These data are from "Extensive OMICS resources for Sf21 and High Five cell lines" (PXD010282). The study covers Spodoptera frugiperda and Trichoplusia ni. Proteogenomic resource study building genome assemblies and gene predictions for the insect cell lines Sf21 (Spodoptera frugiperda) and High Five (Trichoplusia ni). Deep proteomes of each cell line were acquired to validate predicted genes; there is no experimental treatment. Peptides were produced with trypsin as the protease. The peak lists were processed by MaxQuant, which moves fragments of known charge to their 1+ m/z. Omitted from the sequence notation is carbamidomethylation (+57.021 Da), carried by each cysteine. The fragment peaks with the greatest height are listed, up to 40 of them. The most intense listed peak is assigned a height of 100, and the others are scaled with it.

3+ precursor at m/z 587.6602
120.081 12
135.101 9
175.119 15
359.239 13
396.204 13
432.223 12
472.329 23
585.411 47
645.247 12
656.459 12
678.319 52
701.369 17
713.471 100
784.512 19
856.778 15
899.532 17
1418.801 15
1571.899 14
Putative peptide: GLHGSPELADAGAILALR, 0.99
Mods: none | Chemical formula: C77H129N23O24 | Theoretical neutral mass: 1759.9581 Da | Mass error: +0.4 ppm | Explained intensity: 72% | Backbone bonds with an ion: 9 of 17 | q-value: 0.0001
Identified fragments:
| m/z | ion |
|---|---|
| 713.471 | y7 |
| 678.319 | b7 |
| 585.411 | y5 |
| 472.329 | y4 |
| 784.512 | y8 |
| 899.532 | y9 |
| 175.119 | y1 |
| 359.239 | y3 |
| 396.204 | b8++ |